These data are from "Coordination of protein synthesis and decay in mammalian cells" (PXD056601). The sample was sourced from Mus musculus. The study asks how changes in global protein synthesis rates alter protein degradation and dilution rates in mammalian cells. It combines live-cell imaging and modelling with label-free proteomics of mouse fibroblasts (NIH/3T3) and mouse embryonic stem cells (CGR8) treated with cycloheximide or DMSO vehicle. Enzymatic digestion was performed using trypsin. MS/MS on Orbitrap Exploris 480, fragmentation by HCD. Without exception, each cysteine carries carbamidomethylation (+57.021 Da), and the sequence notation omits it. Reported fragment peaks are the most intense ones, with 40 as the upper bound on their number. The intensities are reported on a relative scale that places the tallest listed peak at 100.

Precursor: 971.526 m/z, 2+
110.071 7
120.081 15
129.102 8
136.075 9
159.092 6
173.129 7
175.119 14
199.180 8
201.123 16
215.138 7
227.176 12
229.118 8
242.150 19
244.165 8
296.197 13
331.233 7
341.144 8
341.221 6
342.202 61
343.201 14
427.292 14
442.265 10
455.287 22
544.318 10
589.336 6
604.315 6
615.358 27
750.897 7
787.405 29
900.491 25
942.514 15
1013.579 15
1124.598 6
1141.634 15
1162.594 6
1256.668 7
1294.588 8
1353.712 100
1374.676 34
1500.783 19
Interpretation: VTLQFPDQLLGDAGAVAAR - almost certain
Modified residues: none | Formula: C86H140N24O27 | Theoretical neutral mass: 1941.0320 Da | Backbone bonds with an ion: 11 of 18 | Neutral mass: 1941.037 Da | Order not shown by the fragments: V1-T2, L3-Q4, G11-D12, G14-A18
Peak identities:
mz,ion
1353.712,y14
787.405,y9
615.358,y7
900.491,y10
1500.783,y15
242.150,internal LQ
201.123,b2
120.081,F immonium
1013.579,y11
1141.634,y12
343.201,internal TLQ
175.119,y1
296.197,b3-H2O
227.176,internal LL
442.265,b4
544.318,y6
341.144,internal PDQ
199.180,internal LL-CO
750.897,y15²⁺
1256.668,y13
173.129,a2
215.138,internal TL
589.336,b5
1124.598,y12-NH3